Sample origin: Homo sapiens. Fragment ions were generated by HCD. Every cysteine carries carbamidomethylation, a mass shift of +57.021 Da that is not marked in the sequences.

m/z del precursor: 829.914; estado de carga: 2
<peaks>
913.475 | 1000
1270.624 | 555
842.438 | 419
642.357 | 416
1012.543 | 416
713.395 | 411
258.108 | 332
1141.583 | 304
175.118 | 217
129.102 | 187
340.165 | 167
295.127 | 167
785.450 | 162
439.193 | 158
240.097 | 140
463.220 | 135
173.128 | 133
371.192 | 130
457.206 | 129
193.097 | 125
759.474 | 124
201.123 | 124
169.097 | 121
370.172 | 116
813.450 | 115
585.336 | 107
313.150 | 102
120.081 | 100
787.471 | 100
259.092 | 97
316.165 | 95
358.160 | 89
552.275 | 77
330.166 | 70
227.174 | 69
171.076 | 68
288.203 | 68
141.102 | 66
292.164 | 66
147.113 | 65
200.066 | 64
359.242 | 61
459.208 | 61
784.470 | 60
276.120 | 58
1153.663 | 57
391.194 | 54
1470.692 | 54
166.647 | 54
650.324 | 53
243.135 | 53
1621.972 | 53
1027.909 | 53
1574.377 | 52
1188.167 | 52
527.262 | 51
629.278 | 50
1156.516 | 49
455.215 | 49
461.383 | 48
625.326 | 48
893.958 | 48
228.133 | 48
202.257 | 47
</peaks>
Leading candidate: TSSIEEVAEAGPEALR (0.99)
PTMs: none | Formula: C69H115N19O28 | Intensity explained: 60% | Backbone bonds with an ion: 12 of 15 | From protein: 2-Hydroxyacid oxidase 1 (HAO1, Q9UJM8) | Residues: 112-127 | Protein's organism: Homo sapiens | Order not fixed by the main ion series: T1-S3, P12-E13
Ion assignments: y9 (913.475), y12 (1270.624), y8 (842.438), y6 (642.357), y10 (1012.543), y7 (713.395), b3-H2O (258.108), y11 (1141.583), y1 (175.118), internal SI-CO (173.128), b4-H2O (371.192), internal SI (201.123), y5 (585.336), internal EE (259.092), internal EEV (358.160), internal SIE (330.166), b2-H2O (171.076), y2 (288.203), y3 (359.242), internal SIEE (459.208), b3 (276.120), internal IE (243.135), b6-H2O (629.278), y6-NH3 (625.326)